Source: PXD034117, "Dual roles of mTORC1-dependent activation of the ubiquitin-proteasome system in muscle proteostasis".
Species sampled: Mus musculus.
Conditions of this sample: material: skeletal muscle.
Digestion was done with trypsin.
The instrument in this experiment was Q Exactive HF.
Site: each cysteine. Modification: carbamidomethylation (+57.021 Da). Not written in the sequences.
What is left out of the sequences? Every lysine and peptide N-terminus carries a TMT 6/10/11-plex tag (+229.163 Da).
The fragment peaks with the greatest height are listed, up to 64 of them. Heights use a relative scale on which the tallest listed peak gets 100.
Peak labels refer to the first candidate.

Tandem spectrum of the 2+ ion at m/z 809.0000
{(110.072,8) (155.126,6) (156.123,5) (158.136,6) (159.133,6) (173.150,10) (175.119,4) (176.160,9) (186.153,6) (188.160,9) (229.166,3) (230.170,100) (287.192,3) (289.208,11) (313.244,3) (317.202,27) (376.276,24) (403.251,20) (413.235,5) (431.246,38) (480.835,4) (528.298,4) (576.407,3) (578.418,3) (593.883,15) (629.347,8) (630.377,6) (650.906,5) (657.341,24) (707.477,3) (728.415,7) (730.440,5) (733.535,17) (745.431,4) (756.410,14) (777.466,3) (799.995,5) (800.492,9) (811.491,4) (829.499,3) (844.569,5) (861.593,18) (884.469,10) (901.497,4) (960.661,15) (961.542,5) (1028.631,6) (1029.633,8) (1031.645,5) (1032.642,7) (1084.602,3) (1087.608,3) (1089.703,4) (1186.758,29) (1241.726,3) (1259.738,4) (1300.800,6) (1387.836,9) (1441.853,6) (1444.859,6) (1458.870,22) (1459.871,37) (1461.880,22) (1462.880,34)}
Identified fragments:
ion	m/z
y1	376.28
y2	733.54
y3	861.59
y4	960.66
y4(2+)	480.84
y5	1089.70
y6	1186.76
y6(2+)	593.88
y7	1300.80
y7(2+)	650.91
b1	317.20
b2	431.25
b3	528.30
b4	657.34
b5	756.41
b6	884.47
b7	1241.73
y3-17	844.57
b2-18	413.24
a1	289.21
a2	403.25
a4	629.35
a5	728.42
p-18(2+)	800.00
p-17(2+)	800.49
int. PEVQK	811.49
tag ion	230.17
Hits:
* SNPEVQKK (90%)
Mods: only the fixed ones
Calculated monoisotopic mass: 1615.9866 Da
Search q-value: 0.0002
Protein match: Kelch-like protein 41 (Klhl41, A2AUC9)
Location: 244-251
Taxon: Mus musculus
Measured neutral mass: 1615.985 Da
Order taken from the database: none